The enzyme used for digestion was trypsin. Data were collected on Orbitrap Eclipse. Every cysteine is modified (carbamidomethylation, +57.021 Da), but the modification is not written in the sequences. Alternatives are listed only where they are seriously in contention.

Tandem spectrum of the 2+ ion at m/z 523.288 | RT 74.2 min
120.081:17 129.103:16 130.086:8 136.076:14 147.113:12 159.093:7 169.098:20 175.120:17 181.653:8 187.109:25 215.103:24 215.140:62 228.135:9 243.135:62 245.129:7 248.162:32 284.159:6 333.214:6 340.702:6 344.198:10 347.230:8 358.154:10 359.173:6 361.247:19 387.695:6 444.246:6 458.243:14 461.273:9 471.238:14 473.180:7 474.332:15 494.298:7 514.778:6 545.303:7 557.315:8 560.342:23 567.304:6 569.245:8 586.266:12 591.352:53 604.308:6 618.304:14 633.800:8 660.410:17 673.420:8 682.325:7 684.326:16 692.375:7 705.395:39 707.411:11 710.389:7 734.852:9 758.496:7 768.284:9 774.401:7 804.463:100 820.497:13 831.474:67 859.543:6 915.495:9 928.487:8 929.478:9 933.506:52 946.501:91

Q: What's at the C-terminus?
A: Lysine (K)

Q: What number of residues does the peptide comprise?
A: 9 residues long.

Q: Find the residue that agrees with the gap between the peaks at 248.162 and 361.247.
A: A gap of 113.085 fits leucine or isoleucine (L/I), residue mass 113.084.

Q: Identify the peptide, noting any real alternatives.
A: VDGNWLITK
Match confidence: 99%

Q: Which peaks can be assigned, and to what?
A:
mz,ion
129.103,y1-H2O
130.086,y1-NH3
147.113,y1
159.093,imm. W
187.109,a2
215.103,b2
248.162,y2
358.154,int. GNW
361.247,y3
471.238,int. GNWL
473.180,int. DGNW
474.332,y4
514.778,precursor-NH3^2
660.410,y5
831.474,y7
928.487,y8-H2O
929.478,y8-NH3
946.501,y8
Likely also present: IEVNPFVTK (2+, m/z 523.80): b2 243.135, y3 347.230, y4 494.298, y5 591.352, y6 705.395, y7 804.463, y8 933.506